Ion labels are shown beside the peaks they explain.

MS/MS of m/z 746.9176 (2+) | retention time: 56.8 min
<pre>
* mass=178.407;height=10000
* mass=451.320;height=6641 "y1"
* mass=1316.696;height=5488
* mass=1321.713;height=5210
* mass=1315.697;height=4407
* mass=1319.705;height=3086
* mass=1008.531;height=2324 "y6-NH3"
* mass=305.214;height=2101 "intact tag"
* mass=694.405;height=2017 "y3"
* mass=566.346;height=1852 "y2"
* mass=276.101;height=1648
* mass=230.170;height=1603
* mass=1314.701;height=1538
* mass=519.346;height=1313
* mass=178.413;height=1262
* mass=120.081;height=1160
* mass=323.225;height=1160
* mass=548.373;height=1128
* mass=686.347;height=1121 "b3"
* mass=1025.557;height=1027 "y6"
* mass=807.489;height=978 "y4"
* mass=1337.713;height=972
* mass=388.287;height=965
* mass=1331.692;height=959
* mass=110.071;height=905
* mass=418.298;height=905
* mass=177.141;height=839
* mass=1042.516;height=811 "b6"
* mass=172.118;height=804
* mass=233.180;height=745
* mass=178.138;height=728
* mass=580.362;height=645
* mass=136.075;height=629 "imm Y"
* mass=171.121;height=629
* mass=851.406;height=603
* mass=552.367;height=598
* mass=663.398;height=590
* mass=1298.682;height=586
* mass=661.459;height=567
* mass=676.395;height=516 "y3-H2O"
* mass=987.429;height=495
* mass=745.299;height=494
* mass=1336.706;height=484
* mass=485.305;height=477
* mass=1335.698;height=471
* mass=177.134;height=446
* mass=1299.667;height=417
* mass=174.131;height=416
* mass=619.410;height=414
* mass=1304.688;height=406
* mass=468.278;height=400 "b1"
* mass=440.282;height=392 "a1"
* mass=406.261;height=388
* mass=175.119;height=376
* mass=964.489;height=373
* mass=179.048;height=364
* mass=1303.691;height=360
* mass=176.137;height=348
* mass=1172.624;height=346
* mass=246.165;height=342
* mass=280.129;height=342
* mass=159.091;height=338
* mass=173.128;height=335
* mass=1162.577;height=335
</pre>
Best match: [TMTpro]-YAM[Oxidation]LQDK[TMTpro]
Estimated confidence: 0.98
Molecular formula: C54[13C]14H111N11[15N]4O19S
Theoretical neutral mass: 1491.8252 Da
Backbone bonds with an ion: 5 of 6
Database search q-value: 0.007
Protein: Death domain-associated protein 6 (DAXX, Q9UER7)
Residues: 379-385

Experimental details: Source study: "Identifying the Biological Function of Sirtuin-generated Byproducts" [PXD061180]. The sample is from Homo sapiens. Experimental condition: strain: HCT116; material: cell lysate; extract: soluble fraction after 48-58 °C heat gradient; multiplexed treatments: water control, O-acetyl-ADP-ribose, ADP-ribose, nicotinamide, NAD, AMP (1 mM each). Digested with trypsin. MS2 spectra: HCD, acquired on Orbitrap Fusion Lumos.